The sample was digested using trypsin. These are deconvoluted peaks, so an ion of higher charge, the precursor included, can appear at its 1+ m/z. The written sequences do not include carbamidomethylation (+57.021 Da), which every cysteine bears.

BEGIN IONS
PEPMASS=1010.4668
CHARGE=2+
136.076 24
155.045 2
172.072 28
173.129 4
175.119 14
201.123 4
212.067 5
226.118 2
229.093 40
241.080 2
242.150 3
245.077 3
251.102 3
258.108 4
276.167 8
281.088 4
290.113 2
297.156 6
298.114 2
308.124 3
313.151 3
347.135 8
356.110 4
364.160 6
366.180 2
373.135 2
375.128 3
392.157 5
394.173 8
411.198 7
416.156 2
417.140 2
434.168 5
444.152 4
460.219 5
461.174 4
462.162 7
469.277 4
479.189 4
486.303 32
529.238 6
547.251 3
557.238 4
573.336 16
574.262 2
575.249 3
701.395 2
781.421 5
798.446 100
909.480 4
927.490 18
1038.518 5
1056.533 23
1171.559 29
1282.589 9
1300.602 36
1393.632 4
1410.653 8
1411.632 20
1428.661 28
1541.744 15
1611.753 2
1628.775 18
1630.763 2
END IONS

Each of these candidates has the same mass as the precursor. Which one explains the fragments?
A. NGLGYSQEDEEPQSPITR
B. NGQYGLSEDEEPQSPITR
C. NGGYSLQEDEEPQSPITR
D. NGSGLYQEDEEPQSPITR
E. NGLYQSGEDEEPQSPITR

NGGYSLQEDEEPQSPITR, option C. Counting the matched b and y ions gives 12 for A, 11 for B, 17 for C, 12 for D and 11 for E.

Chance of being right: 0.99
Peaks accounted for:
136.076	imm Y
155.045	b2-17
172.072	b2
173.129	int SL-28
175.119	y1
201.123	int SL
212.067	b3-17
226.118	int PQ
229.093	b3
242.150	int LQ
245.077	int ED
251.102	int YS
258.108	int QE
276.167	y2
290.113	int GYS-18
308.124	int GYS
313.151	int PQS
364.160	a4
373.135	int QED
375.128	b4-17
392.157	b4
461.174	b5-18
462.162	b5-17
469.277	y4-17
479.189	b5
486.303	y4
573.336	y5
574.262	b6-18
575.249	b6-17
701.395	y6
781.421	y7-17
798.446	y7
909.480	y8-18
927.490	y8
1038.518	y9-18
1056.533	y9
1171.559	y10
1282.589	y11-18
1300.602	y11
1410.653	y12-18
1411.632	y12-17
1428.661	y12
1541.744	y13
1611.753	y14-17
1628.775	y14